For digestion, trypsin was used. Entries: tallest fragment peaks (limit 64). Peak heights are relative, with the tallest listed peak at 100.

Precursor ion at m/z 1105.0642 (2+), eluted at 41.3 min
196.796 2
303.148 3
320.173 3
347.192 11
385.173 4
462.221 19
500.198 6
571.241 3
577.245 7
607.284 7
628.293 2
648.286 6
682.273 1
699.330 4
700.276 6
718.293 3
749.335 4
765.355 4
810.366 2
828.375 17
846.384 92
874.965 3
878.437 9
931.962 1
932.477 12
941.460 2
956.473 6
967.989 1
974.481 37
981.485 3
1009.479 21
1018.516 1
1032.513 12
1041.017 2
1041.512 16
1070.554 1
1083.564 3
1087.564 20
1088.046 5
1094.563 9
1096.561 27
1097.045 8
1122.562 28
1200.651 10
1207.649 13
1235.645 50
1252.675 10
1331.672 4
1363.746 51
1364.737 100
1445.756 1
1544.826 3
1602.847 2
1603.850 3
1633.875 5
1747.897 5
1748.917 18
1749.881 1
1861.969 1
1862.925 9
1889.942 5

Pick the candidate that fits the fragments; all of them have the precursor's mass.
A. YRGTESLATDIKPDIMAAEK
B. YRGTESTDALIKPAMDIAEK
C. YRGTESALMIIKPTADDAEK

C = YRGTESALMIIKPTADDAEK. b and y ions with a match: 9 for A, 8 for B and 23 for C.

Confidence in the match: high
Peaks accounted for:
303.148  b2-NH3
320.173  b2
347.192  y3
385.173  PTAD internal
462.221  y4
500.198  PTADD internal
571.241  PTADDA internal
577.245  y5
607.284  b5
648.286  y6
749.335  y7
765.355  b7
828.375  y8-H2O
846.384  y8
878.437  b8
931.962  b17++
956.473  y9-H2O
974.481  y9
981.485  a9
1009.479  b9
1087.564  y10
1094.563  a10
1096.561  p-NH3++
1122.562  b10
1200.651  y11
1207.649  a11
1235.645  b11
1331.672  y12
1363.746  b12
1544.826  b14-NH3
1602.847  y15
1603.850  y15 isotope
1747.897  b16
1862.925  b17
1889.942  y18